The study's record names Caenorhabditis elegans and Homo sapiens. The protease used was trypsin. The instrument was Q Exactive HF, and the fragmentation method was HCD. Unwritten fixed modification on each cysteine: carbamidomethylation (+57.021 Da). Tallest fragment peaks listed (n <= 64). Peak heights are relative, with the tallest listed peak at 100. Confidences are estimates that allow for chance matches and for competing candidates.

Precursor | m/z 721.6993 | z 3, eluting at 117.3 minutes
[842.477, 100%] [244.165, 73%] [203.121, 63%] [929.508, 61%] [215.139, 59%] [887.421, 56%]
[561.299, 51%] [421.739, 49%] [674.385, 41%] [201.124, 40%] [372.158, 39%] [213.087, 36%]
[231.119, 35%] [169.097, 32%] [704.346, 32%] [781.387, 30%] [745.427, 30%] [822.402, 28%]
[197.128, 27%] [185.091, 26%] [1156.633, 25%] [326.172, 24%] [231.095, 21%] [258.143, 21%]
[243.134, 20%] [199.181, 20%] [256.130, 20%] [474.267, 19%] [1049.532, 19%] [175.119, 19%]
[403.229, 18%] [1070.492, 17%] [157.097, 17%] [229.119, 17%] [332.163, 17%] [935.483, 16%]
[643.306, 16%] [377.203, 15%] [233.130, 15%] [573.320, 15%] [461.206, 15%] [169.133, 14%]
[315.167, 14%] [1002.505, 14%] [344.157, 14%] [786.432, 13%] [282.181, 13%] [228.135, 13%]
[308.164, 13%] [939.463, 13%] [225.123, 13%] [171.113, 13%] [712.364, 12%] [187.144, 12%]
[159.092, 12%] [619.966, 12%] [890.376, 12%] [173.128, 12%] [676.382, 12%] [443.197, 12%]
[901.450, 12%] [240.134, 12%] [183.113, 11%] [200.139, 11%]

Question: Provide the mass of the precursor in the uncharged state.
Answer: 2162.076 Da [(m/z − 1.00728) × 3].

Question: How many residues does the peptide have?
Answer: 23 amino acid residues.

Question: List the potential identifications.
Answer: MVTEMGSATVGGISPALSANAAK - confident

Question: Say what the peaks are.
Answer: 403.229 [y4], 474.267 [y5], 561.299 [y6], 674.385 [y7], 745.427 [y8], 842.477 [y9], 421.739 [y9(2+)], 929.508 [y10], 1156.633 [y13], 786.432 [y18(2+)], 231.119 [b2], 332.163 [b3], 461.206 [b4], 200.139 [y2-H2O], 201.124 [y2-NH3], 443.197 [b4-H2O], 890.376 [b9-H2O], 203.121 [a2], 228.135 [internal GGI], 240.134 [internal TVG-H2O], 256.130 [internal SPA], 258.143 [internal TVG], 282.181 [internal PAL], 315.167 [internal TVGG], 344.157 [internal SANA]

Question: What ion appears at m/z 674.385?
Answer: m/z 674.385 represents y7, namely the last 7 residues (LSANAAK), charge 1+.

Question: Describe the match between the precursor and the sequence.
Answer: Against the calculated m/z of 721.6977, the error is +2.3 ppm.